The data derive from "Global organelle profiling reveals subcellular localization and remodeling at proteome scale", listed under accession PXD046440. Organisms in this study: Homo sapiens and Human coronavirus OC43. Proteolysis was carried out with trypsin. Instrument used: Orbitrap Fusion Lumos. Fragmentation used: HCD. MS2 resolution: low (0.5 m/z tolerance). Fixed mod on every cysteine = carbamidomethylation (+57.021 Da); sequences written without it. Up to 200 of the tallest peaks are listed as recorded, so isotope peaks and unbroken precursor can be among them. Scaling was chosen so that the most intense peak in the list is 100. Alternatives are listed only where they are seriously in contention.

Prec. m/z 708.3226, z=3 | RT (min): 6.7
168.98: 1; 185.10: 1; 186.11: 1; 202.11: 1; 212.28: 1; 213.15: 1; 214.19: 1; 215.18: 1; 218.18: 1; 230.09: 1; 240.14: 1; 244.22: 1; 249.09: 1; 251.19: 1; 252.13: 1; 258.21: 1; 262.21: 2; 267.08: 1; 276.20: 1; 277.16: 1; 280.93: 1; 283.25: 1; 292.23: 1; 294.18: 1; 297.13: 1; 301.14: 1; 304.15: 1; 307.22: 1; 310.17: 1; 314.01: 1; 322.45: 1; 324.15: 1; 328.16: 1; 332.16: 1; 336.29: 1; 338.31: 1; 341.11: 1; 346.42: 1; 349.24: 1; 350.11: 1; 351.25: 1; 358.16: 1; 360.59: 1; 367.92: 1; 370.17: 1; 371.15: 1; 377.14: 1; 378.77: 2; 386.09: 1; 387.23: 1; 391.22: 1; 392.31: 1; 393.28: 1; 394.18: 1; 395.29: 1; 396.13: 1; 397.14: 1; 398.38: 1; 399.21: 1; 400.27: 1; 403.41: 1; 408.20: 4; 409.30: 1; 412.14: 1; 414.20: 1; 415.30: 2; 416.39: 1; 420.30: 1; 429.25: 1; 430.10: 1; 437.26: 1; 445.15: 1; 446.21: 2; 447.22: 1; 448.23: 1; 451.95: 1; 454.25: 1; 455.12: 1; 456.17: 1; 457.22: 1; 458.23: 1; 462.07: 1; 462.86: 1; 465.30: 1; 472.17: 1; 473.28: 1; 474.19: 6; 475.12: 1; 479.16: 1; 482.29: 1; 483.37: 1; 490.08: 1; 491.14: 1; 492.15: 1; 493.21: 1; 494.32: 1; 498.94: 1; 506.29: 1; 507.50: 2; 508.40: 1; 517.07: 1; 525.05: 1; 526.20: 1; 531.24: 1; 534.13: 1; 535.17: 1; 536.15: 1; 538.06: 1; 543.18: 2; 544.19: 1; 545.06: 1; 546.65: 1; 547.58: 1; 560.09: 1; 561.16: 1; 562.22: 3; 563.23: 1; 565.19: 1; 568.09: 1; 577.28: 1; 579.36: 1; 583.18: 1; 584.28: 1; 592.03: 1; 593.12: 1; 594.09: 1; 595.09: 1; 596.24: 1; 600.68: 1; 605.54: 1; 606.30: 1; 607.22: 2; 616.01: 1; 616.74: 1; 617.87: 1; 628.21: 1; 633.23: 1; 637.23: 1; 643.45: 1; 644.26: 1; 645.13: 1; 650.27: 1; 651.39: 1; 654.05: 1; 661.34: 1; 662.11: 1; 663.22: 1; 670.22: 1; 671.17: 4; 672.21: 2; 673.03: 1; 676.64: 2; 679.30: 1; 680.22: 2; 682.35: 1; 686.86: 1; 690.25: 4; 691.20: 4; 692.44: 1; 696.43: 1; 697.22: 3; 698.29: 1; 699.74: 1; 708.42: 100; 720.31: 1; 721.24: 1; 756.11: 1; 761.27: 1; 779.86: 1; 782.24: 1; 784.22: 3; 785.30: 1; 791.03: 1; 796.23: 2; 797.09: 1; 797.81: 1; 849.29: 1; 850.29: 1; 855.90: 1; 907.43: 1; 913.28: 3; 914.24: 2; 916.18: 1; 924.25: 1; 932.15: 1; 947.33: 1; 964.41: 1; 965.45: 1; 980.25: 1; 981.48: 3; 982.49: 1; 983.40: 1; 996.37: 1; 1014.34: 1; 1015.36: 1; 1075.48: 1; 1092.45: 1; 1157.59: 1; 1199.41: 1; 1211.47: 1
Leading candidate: M[Oxidation]EHEQIETQGQVNHNGQK
ID confidence: 0.99
Formula: C85H135N29O33S; Monoisotopic mass: 2121.9498 Da; Precursor mass error: -1.8 ppm; Explained intensity: 15%; Bond coverage: 12 of 17; From protein: ADP-ribosylation factor-like protein 13B (ARL13B, Q3SXY8); Location: 293-310; Observed mass: 2121.946 Da; Order taken from the database: M1-E4, G16-K18
Peaks accounted for:
332.16 y3
386.09 a3
446.21 y4
447.22 y4 isotope
491.14 y9++
507.50 b8++
525.05 b4-H2O
543.18 b4
583.18 y5
584.28 y5 isotope
670.22 y12++
671.17 b5
672.21 b5 isotope
679.30 y6-H2O
680.22 y6-NH3
697.22 y6
698.29 y6 isotope
784.22 b6
785.30 b6 isotope
796.23 y7
797.09 y7 isotope
913.28 b7
914.24 b7 isotope
981.48 y9
982.49 y9 isotope
996.37 b8-H2O
1014.34 b8
1015.36 b8 isotope
1199.41 b10